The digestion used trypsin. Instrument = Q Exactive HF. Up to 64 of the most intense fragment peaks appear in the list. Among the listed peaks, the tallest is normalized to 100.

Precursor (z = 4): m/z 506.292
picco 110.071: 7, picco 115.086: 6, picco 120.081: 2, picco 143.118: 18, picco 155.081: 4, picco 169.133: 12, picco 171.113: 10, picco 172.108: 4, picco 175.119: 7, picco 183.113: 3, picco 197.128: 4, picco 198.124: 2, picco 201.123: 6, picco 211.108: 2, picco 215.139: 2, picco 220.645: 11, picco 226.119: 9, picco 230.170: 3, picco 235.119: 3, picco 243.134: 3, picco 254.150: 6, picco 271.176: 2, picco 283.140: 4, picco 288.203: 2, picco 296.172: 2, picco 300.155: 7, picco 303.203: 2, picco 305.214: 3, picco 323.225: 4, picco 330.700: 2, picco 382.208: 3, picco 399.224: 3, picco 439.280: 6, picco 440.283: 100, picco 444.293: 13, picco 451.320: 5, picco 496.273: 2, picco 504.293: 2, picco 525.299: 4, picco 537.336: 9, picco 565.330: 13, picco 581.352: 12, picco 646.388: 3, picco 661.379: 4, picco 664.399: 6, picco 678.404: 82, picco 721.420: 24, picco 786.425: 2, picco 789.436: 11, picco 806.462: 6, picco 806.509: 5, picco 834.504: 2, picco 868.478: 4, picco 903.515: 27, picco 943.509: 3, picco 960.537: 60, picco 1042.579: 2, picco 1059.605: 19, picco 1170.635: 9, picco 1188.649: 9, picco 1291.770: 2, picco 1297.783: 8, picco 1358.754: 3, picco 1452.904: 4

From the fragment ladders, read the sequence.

The precursor is at m/z 506.292, its charge is 4+, and its neutral mass is 2021.139 Da.

From a start of water plus a proton (19.018), the y ions read from the C-terminal end:
y1 175.119: +156.101 = R
y2 288.203: +113.084 = L/I
y 444.293: +156.090 = a gap that may be R, or G + V (this step gives no order)
y 581.352: +137.059 = H
y 678.404: +97.052 = P
y 806.462: +128.058 = Q
y 903.515: +97.053 = P
y 960.537: +57.022 = G
y 1059.605: +99.068 = V
y 1188.649: +129.044 = E
y 1358.754: +170.105 = a gap that may be A + V, or G + L/I (this step gives no order)
How far from the last y ion to MH+? 663.39 = a gap, left open

The b series goes from the N-terminus, and its starting value is a proton (1.007):
b2 565.330: +564.323 = a gap that may be L/I + M(+15.99), or P + Y, after taking off the terminal +304.21 (this step gives no order)
b3 664.399: +99.069 = V
b4 721.420: +57.021 = G
b5 834.504: +113.084 = L/I

Sequence with mass gaps: <gap 564.323>VGLEVGPQPH<gap 156.090>LR. Leu and Ile weigh the same, so both are written L.

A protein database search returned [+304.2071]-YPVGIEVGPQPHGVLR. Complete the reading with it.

The gap of 564.323 is [+304.2071]-YP, calculated 564.323.
The gap of 156.090 is GV, calculated 156.090.
Total: 2021.138 Da calculated, 2021.139 Da from the precursor.

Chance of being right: 0.99
Peak annotations: 110.071 -> immonium H, 143.118 -> internal-GI-CO, 155.081 -> internal-GP, 169.133 -> internal-PV-CO, 171.113 -> internal-GI, 175.119 -> y1, 197.128 -> internal-PV, 198.124 -> internal-PQ-CO, 215.139 -> internal-IE-CO, 226.119 -> internal-PQ, 235.119 -> internal-PH, 243.134 -> internal-IE, 254.150 -> internal-PVG, 271.176 -> y2-NH3, 283.140 -> internal-GPQ, 288.203 -> y2, 300.155 -> internal-GIE, 305.214 -> intact tag, 382.208 -> internal-VGPQ, 399.224 -> internal-VGIE, 440.283 -> a1, 444.293 -> y4, 496.273 -> internal-PVGIE, 504.293 -> internal-PHGVL, 537.336 -> a2, 565.330 -> b2, 581.352 -> y5, 646.388 -> b3-H2O, 661.379 -> y6-NH3, 664.399 -> b3, 678.404 -> y6, 721.420 -> b4, 789.436 -> y7-NH3, 806.462 -> y7, 806.509 -> a5, 834.504 -> b5, 903.515 -> y8, 943.509 -> y9-NH3, 960.537 -> y9, 1042.579 -> y10-NH3, 1059.605 -> y10, 1170.635 -> y11-H2O, 1188.649 -> y11, 1358.754 -> y13